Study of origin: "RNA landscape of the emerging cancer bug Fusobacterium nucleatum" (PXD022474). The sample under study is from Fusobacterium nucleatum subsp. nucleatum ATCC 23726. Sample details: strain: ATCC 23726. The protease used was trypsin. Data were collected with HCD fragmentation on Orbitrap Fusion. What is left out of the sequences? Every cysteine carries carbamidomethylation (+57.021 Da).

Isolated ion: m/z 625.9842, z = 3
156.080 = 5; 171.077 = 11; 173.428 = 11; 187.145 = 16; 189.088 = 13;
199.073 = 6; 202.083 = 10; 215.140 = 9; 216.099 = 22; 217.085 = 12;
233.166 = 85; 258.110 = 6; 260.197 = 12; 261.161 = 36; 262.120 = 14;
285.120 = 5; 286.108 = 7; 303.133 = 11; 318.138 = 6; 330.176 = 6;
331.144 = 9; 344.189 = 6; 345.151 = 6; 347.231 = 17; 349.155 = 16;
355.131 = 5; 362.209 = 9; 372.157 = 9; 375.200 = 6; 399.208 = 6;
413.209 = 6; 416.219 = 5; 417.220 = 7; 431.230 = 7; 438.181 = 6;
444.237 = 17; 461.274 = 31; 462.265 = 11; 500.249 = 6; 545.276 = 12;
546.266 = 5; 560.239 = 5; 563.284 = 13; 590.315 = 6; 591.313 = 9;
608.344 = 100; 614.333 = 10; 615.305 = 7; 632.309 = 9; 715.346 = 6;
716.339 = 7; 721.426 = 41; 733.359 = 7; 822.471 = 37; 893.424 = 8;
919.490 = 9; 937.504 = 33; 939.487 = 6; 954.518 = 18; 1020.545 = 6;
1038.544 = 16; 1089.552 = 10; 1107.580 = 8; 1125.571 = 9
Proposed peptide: FLTNSSTSTDTLFNSIK
Match confidence: 0.99
Molecular formula: C82H130N20O30; Theoretical neutral mass: 1874.9262 Da; Precursor mass error: +2.4 ppm; Intensity explained: 72%; Backbone bonds with an ion: 12 of 16; Precursor neutral mass: 1874.931 Da; Order not fixed by the main ion series: F1-L2, N4-S5, S6-T7, I16-K17
Interpreted peaks: 260.197 is y2; 347.231 is y3; 461.274 is y4; 608.344 is y5; 721.426 is y6; 822.471 is y7; 937.504 is y8; 1038.544 is y9; 1125.571 is y10; 261.161 is b2; 362.209 is b3; 563.284 is b5; 591.313 is y5-NH3; 919.490 is y8-H2O; 1020.545 is y9-H2O; 1107.580 is y10-H2O; 545.276 is b5-H2O; 546.266 is b5-NH3; 632.309 is b6-H2O; 733.359 is b7-H2O; 233.166 is a2; 171.077 is int(ST-H2O); 187.145 is int(LT-CO); 189.088 is int(ST); 202.083 is int(NS); 215.140 is int(LT); 216.099 is int(TN); 262.120 is int(FN); 285.120 is int(TNS-H2O); 303.133 is int(TNS); 331.144 is int(FNS-H2O); 349.155 is int(FNS)